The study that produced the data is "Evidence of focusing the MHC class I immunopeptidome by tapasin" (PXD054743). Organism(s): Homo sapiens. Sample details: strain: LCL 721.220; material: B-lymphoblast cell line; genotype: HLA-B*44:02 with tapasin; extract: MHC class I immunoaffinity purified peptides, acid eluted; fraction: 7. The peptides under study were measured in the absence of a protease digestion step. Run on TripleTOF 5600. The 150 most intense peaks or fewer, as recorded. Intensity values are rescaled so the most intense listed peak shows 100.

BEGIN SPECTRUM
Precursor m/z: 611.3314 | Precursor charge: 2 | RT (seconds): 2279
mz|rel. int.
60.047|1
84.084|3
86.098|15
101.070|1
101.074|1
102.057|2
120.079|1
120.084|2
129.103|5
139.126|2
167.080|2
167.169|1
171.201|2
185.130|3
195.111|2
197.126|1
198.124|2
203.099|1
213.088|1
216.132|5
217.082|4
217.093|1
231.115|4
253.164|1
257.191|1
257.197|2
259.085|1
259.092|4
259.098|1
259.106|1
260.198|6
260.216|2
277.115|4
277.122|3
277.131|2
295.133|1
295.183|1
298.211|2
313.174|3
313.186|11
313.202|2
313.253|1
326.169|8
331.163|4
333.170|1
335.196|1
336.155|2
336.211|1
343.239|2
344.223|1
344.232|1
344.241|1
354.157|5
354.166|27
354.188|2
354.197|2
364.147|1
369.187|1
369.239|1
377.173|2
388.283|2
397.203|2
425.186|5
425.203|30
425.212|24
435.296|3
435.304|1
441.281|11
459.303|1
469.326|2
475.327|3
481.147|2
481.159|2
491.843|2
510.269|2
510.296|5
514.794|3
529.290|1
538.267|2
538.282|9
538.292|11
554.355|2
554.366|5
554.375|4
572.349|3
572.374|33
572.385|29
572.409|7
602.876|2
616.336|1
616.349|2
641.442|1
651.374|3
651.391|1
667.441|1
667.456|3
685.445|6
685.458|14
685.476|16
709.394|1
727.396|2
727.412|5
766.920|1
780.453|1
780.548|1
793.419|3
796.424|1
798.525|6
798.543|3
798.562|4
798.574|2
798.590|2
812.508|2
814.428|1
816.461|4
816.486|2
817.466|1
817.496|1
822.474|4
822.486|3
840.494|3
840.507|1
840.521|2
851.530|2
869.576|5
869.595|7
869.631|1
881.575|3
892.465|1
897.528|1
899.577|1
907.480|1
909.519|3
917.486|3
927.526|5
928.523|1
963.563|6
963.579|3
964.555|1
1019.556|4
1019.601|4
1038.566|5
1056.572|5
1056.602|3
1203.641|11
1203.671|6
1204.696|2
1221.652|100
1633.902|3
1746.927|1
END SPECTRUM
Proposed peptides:
#1 EELRAKLSEF - 0.99
Theoretical neutral mass: 1220.6401 Da
Mass error: +6.7 ppm
Explained intensity: 30%
Bonds covered: 5 of 9
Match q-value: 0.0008
Protein match: 3'-5' exoribonuclease 1 (ERI1, Q8IV48)
Residues: 82-91
Neutral mass: 1220.648 Da
Peak labels:
963.563 → y8
259.092 → b2
727.412 → b6
840.494 → b7
927.526 → b8
1056.572 → b9
277.115 → y2-H2O
364.147 → y3-H2O
538.292 → y9-NH3^2
354.166 → b3-H2O
510.269 → b4-H2O
709.394 → b6-H2O
822.486 → b7-H2O
909.519 → b8-H2O
1038.566 → b9-H2O
102.057 → a1
1221.652 → prec
86.098 → imm(L/I)
120.079 → imm(F)
928.523 → b8 13C